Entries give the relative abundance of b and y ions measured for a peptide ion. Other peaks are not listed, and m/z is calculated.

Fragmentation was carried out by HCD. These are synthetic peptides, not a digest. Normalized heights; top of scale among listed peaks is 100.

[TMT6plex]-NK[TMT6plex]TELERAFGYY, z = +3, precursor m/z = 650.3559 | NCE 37
182.081 92 y1+
344.213 38 b1+
345.145 41 y2+
351.239 38 b2++
401.763 19 b3++
466.284 100 b4++
522.826 92 b5++
587.348 97 b6++
665.398 32 b7++
776.373 49 y6+
802.962 84 b10++
803.427 84 y11++
884.493 43 b11++
905.415 24 y7+
1018.499 89 y8+
1147.542 35 y9+
1248.589 65 y10+

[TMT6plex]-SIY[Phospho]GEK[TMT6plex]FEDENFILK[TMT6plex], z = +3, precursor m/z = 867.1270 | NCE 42
317.202 49 b1+
376.276 100 y1+
430.286 23 b2+
489.360 62 y2+
602.444 18 y3+
608.823 5 b6++
673.316 7 b3+
682.357 4 b7++
730.337 5 b4+
746.878 5 b8++
749.512 8 y4+
804.392 10 b9++
859.380 9 b5+
868.913 5 b10++
925.934 13 b11++
964.032 5 y12++
992.598 11 y6+
999.469 6 b12++
1107.625 6 y7+
1383.736 4 y9+

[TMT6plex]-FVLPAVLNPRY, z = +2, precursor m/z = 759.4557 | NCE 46
338.182 2 y2+
377.239 100 b1+
435.235 20 y3+
476.307 71 b2+
549.278 5 y4+
589.391 64 b3+
662.362 4 y5+
686.444 6 b4+
757.481 32 b5+
761.430 3 y6+
832.468 3 y7+
856.549 8 b6+
929.520 16 y8+
969.633 1 b7+
1042.604 5 y9+
1141.673 5 y10+

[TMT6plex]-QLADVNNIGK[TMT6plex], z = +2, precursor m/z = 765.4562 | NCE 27
358.229 65 b1+
376.276 22 y1+
433.297 58 y2+
471.313 43 b2+
542.350 39 b3+
546.381 16 y3+
657.377 100 b4+
660.424 15 y4+
756.445 76 b5+
774.467 38 y5+
870.488 11 b6+
873.536 74 y6+
984.531 23 b7+
988.562 27 y7+
1059.600 32 y8+
1097.615 28 b8+
1154.637 9 b9+
1172.684 34 y9+

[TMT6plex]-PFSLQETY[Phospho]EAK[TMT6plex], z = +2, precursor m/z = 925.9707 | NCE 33
327.223 4 b1+
376.276 100 y1+
447.313 66 y2+
474.291 64 b2+
561.323 63 b3+
576.355 25 y3+
674.407 59 b4+
802.466 57 b5+
819.385 21 y4+
920.433 49 y5+
931.509 43 b6+
1032.556 18 b7+
1049.475 8 y6+
1177.534 7 y7+
1275.586 11 b8+
1290.618 21 y8+
1377.650 30 y9+
1404.629 26 b9+
1475.666 19 b10+

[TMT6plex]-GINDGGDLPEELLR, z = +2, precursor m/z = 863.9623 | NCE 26
175.119 30 y1+
287.192 9 b1+
288.203 3 y2+
400.276 19 b2+
401.287 20 y3+
514.319 9 b3+
530.330 21 y4+
629.346 93 b4+
659.372 1 y5+
664.328 2 y12++
686.367 3 b5+
720.870 1 y13++
743.389 3 b6+
756.425 15 y6+
858.415 100 b7+
869.509 88 y7+
971.500 37 b8+
984.536 2 y8+
1041.557 2 y9+
1098.579 57 y10+
1197.595 11 b10+
1213.606 4 y11+
1326.637 11 b11+
1327.649 16 y12+
1439.722 5 b12+
1440.733 5 y13+
1552.806 8 b13+

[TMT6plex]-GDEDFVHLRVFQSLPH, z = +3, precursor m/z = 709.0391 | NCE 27
156.077 27 y1+
253.130 100 y2+
366.214 2 y3+
402.219 4 b2+
453.246 2 y4+
515.246 2 b7++
531.261 1 b3+
581.304 8 y5+
646.288 11 b4+
649.838 3 b9++
699.372 3 b10++
740.415 6 y12++
772.907 3 b11++
836.936 8 b12++
862.449 2 y14++
880.452 37 b13++
892.425 1 b6+
936.994 82 b14++
983.542 1 y8+
985.520 3 b15++

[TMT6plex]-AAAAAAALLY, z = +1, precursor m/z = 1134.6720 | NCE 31
301.207 7 b1+
372.244 12 b2+
443.282 22 b3+
514.319 36 b4+
585.356 51 b5+
656.393 66 b6+
727.430 100 b7+
840.514 66 b8+
953.598 20 b9+

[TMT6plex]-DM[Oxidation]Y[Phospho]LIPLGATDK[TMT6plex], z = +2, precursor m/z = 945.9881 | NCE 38
345.197 39 b1+
376.276 81 y1+
465.777 2 y7++
491.303 13 y2+
492.233 6 b2+
592.350 15 y3+
663.387 8 y4+
720.409 24 y5+
735.262 9 b3+
833.493 6 y6+
848.346 18 b4+
930.546 100 y7+
961.430 20 b5+
1043.630 9 y8+
1156.714 3 y9+
1171.567 2 b7+
1399.744 1 y10+

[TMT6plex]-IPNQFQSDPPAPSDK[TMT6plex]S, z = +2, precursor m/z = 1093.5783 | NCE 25
343.254 21 b1+
463.308 15 y2+
554.350 1 b3+
682.409 2 b4+
762.419 13 y5+
829.477 2 b5+
833.457 2 y6+
922.455 17 y15++
930.509 2 y7+
957.536 3 b6+
1027.562 100 y8+
1041.057 5 b15++
1044.568 2 b7+
1142.589 2 y9+
1159.594 71 b8+
1229.621 2 y10+
1424.737 2 b11+

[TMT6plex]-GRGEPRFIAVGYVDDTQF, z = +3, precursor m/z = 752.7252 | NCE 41
166.086 50 y1+
287.192 6 b1+
294.145 4 y2+
315.182 13 b4++
441.759 16 b6++
443.293 8 b2+
500.314 6 b3+
515.293 8 b7++
571.835 6 b8++
607.354 26 b9++
629.357 45 b4+
656.888 12 b10++
685.399 100 b11++
766.930 45 b12++
816.465 11 b13++
873.978 28 b14++
882.511 5 b6+
931.492 38 b15++

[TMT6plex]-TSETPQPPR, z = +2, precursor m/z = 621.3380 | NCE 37
175.119 16 y1+
272.172 4 y2+
331.218 21 b1+
369.224 32 y3+
418.250 10 b2+
547.292 46 b3+
594.336 32 y5+
648.340 91 b4+
695.383 46 y6+
745.393 3 b5+
824.426 11 y7+
873.452 100 b6+
911.458 46 y8+
970.504 2 b7+